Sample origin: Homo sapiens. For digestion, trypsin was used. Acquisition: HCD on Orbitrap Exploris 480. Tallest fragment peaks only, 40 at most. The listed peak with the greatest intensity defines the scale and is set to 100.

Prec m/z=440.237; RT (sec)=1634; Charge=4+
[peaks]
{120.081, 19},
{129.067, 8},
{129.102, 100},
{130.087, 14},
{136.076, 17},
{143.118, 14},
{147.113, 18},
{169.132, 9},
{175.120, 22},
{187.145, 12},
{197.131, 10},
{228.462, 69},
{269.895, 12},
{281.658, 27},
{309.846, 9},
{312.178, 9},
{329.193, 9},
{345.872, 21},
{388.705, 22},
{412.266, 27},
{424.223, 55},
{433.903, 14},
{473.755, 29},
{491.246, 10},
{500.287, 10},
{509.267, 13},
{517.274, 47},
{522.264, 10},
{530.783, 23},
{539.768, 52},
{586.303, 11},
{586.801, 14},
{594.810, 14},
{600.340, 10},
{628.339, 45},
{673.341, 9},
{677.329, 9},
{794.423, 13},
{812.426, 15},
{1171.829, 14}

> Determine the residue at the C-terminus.
Arginine (R)

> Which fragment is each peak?
- 175.120: y(1)
- 130.087: y(3) 3+
- 281.658: y(5) 2+
- 677.329: y(6)
- 388.705: y(7) 2+
- 424.223: y(8) 2+
- 473.755: y(9) 2+
- 517.274: y(10) 2+
- 500.287: b(4)
- 628.339: b(6)
- 812.426: b(8)
- 197.131: b(2)-H2O
- 794.423: b(8)-H2O
- 187.145: a(2)

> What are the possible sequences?
TLREAGPSVAVDSSGRR
Probability: 0.99

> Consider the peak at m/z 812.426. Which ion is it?
m/z 812.426, ion b(8), the first 8 residues (TLREAGPS), charge 1+.

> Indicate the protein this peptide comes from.
Plakophilin-2 (PKP2, Q99959), residues 300 to 316.

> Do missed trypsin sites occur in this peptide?
Yes, 2: after R3 and R16.

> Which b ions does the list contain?
b4, b6 and b8.